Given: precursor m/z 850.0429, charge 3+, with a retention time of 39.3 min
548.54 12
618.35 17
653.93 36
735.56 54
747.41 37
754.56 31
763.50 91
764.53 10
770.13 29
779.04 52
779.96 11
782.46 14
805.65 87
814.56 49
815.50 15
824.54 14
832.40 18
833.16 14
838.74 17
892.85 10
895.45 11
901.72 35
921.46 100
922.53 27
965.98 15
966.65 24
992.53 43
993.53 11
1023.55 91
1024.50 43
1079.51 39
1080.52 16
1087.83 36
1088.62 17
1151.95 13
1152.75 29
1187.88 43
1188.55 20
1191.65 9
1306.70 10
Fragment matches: 618.35 (y_5), 653.93 (b_12++), 735.56 (b_13++), 747.41 (y_6), 763.50 (y_13++), 770.13 (b_14-H2O++), 779.04 (b_14++), 782.46 (b_7), 805.65 (b_15-H2O++), 814.56 (b_15++), 895.45 (b_8), 901.72 (b_16++), 921.46 (y_7), 922.53 (y_7 isotope), 965.98 (b_17++), 992.53 (y_8), 993.53 (y_8 isotope), 1023.55 (b_9 or b_18++), 1079.51 (y_9), 1080.52 (y_9 isotope), 1087.83 (b_19++), 1151.95 (b_20++), 1187.88 (b_21++), 1191.65 (b_11), 1306.70 (b_12)
ID: SAHPM(+15.99)IEIQPADYSAC(+71.04)EDQEAR
ID confidence: confident, 99%
Precursor mass error: +2.5 ppm
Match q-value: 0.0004
Neutral mass: 2547.107 Da
Order not shown by the fragments: S1-E7, P10-A11, D18-Q19

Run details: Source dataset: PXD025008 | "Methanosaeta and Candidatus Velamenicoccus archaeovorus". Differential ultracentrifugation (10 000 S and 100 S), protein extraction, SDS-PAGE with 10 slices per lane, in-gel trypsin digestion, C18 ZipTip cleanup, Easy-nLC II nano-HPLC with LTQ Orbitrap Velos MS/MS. Conditions of this sample: run type: fraction series; organism: Methanosaeta and Candidatus Velamenicoccus archaeovorus (enrichment culture); material: cells; medium: methanogenic medium with limonene as carbon source; fraction: gel slice 01. Digestion was done with trypsin. Instrument = LTQ Orbitrap Velos; fragmentation = CID. Fragments were measured at unit resolution, so match them within 0.5 m/z.